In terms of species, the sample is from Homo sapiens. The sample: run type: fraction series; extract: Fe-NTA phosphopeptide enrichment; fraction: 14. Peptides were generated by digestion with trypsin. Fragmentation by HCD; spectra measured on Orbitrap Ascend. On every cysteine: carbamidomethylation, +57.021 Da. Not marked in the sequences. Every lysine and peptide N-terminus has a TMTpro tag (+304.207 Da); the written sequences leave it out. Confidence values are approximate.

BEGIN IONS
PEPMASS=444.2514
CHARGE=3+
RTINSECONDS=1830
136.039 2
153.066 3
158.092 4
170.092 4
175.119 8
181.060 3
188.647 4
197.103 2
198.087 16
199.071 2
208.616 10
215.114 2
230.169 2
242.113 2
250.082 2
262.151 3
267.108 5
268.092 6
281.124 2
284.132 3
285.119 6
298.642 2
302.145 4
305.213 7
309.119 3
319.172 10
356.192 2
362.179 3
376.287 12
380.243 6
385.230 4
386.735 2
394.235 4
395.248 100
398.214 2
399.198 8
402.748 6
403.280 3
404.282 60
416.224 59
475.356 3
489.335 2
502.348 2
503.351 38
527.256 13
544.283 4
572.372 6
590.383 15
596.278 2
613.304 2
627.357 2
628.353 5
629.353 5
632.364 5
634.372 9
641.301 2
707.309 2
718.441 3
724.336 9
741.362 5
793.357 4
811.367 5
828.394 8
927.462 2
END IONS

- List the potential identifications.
  VVSQS[-18.0106]QPGSR
Confidence: very likely

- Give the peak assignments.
  404.282 b1+, 416.224 y4+, 503.351 b2+, 198.087 int. QS[-18.0106], 590.383 b3+, 527.256 y5-NH3+, 376.287 a1+, 319.172 y3+, 208.616 y4++, 724.336 y7-NH3+, 828.394 y8+, 399.198 y4-NH3+, 175.119 y1+, 305.213 intact tag, 572.372 b3-H2O+, 285.119 int. SQS[-18.0106], 811.367 y8-NH3+, 267.108 int. SQS[-18.0106]-H2O, 741.362 y7+, 544.283 y5+, 158.092 y1-NH3+, 170.092 int. QS[-18.0106]-CO, 302.145 y3-NH3+, 718.441 b4+, 475.356 a2+, 362.179 y7-H2O++, 262.151 y2+, 596.278 y6-NH3+, 398.214 y4-H2O+, 613.304 y6+, 242.113 int. PGS, 298.642 y6-NH3++, 927.462 y9+

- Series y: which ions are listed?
  y1, y2, y3, y4, y5, y6, y7, y8 and y9.